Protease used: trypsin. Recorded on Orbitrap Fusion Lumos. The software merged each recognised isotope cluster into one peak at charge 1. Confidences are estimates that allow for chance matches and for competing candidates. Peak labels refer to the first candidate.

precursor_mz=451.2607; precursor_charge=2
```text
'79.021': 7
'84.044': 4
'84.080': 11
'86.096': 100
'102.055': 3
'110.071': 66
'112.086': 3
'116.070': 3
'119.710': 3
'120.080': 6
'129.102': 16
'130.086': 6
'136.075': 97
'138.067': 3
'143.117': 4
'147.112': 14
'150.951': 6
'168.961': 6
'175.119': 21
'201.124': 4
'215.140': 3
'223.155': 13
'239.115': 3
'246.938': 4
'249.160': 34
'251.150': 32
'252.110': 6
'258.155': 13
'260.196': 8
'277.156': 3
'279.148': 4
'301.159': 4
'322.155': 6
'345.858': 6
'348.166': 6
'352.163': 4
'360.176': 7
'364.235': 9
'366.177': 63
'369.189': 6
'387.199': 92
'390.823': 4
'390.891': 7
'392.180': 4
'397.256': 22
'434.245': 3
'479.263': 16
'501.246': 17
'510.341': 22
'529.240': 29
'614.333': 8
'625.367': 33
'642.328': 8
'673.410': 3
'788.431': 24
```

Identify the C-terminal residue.
The residue is lysine (K).

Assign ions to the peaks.
147.112 is y1 +K, 260.196 is y2 +L, 397.256 is y3 +H, 510.341 is y4 +L, 625.367 is y5 +D, 788.431 is y6 +Y, 277.156 is b2 +LY, 392.180 is b3 +D, 642.328 is b5 +LH, 129.102 is y1-H2O, 130.086 is y1-NH3, 249.160 is a2, 614.333 is a5, 223.155 is internal LH-CO, 251.150 is internal LH, 364.235 is internal LHL, 366.177 is internal DLH, 479.263 is internal DLHL, 529.240 is internal YDLH, 84.080 is imm. K-NH3, 86.096 is imm. L/I, 110.071 is imm. H, 136.075 is imm. Y

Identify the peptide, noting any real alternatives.
#1 LYDLHLK | 0.99